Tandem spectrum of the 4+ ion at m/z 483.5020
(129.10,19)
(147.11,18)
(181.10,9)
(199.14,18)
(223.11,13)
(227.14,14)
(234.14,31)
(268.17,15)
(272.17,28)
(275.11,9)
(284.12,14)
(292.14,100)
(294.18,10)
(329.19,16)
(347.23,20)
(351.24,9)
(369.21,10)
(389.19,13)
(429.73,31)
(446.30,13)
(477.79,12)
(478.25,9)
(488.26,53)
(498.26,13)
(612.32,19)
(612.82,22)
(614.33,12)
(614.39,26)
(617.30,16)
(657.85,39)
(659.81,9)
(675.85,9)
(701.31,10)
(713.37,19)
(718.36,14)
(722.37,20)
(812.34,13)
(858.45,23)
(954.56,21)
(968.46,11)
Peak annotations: 129.10 y1-H2O; 147.11 y1; 234.14 y2; 268.17 internal-PAV; 284.12 internal-DPA; 292.14 b2; 294.18 internal-PPV; 347.23 y3; 389.19 b3; 446.30 y4; 477.79 y9^2+; 488.26 b4; 614.33 y12^2+; 614.39 y6; 617.30 b5; 657.85 y13^2+; 713.37 y14-H2O^2+; 722.37 y14^2+; 954.56 y9
Candidate: H(+57.02)PPVESGDTPKDPAVISK
Estimated confidence: weak, 50%
Alternatives: (+57.02)-HPPVESGDTPKDPAVISK - very weak, 20%
The doubt is over which residue is modified.
Observed mass: 1929.979 Da

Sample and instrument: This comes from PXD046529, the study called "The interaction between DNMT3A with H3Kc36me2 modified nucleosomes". Organism: Homo sapiens. The sample: material: recombinant DNMT3A1 (1-427) in complex with H3Kc36me2 nucleosomes; treatment: EDC/sulfo-NHS cross-linking; extract: gel bands above DNMT3A1 1-427, tryptic digest. Protease used: trypsin. MS instrument: Orbitrap Fusion Lumos.